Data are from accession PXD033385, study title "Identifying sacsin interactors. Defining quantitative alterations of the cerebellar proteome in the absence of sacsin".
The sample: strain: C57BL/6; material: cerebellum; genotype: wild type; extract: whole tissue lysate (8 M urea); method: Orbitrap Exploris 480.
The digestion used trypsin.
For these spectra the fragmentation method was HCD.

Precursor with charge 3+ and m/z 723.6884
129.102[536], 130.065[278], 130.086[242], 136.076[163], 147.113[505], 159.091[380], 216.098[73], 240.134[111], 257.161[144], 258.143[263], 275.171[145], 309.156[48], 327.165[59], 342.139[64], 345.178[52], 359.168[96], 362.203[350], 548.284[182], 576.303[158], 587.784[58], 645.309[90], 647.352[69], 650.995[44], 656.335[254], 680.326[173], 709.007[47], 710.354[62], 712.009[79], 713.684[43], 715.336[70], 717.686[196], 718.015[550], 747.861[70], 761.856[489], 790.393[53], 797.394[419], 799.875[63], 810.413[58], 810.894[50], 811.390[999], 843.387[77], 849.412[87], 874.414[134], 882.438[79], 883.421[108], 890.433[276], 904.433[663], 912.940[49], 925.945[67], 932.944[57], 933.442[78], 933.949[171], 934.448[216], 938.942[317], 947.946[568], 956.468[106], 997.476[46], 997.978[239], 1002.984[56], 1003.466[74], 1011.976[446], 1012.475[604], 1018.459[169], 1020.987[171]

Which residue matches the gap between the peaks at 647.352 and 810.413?
gap=163.061; residue=tyrosine (Y); residue mass=163.063

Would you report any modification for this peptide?
No reportable modification.

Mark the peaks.
129.102 y1-H2O
130.086 y1-NH3
136.076 imm. Y
147.113 y1
159.091 imm. W
216.098 int(SQ)
257.161 y2-H2O
258.143 y2-NH3
275.171 y2
342.139 b3-NH3
345.178 y3-NH3
359.168 b3
362.203 y3
548.284 y4
576.303 y9^2
587.784 b11^2
647.352 y5
656.335 y17^3
680.326 b13^2
717.686 precursor-H2O^3
718.015 precursor-NH3^3
761.856 b14^2
799.875 y14^2
810.413 y6
811.390 b15^2
849.412 y15^2
904.433 b16^2
938.942 b17-H2O^2
947.946 b17^2
1003.466 b18-NH3^2
1011.976 b18^2
1012.475 b18^2 isotope
1018.459 b10

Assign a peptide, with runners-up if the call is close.
SDRIVTCGADRNAYVWSQK [secure]